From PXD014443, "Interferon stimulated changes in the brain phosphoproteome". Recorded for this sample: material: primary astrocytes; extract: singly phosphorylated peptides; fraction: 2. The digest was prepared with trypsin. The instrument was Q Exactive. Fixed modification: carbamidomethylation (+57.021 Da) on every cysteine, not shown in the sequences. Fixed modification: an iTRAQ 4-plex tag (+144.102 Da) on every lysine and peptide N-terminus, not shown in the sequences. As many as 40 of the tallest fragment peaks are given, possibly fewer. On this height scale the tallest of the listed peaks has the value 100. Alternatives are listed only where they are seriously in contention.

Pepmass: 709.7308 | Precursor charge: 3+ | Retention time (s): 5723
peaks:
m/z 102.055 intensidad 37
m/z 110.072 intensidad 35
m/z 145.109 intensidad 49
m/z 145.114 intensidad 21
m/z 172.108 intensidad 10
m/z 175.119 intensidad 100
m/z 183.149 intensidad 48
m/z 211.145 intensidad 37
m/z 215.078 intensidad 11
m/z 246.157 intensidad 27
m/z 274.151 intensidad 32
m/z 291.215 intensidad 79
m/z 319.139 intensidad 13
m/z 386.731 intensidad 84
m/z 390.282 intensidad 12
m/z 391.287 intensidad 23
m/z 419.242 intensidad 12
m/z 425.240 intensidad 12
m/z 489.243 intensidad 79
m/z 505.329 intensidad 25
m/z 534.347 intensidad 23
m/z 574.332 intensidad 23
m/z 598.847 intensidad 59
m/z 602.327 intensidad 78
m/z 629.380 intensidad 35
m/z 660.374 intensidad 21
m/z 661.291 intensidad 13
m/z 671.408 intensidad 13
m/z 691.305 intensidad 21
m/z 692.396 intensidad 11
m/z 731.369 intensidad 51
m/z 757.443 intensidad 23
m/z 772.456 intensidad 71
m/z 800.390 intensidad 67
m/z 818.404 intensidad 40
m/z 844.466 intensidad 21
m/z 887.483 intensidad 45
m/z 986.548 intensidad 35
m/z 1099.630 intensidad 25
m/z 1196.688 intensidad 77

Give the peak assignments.
  175.12 y1 +R
  534.35 y3 +SK
  671.41 y4 +H
  772.46 y5 +T
  386.73 y5²⁺
  887.48 y6 +D
  986.55 y7 +V
  1099.63 y8 +L
  1196.69 y9 +P
  598.85 y9²⁺
  274.15 b1 +E
  489.24 b3 +TN
  602.33 b4 +L
  731.37 b5 +E
  818.40 b6 +S
  800.39 b6-H2O
  246.16 a1
  574.33 a4
  183.15 int LP-CO
  211.15 int LP
  425.24 int PLVD
  102.06 immonium E
  110.07 immonium H
  145.11 tag ion

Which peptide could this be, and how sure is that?
  ETNLESLPLVDTHSKR, very strong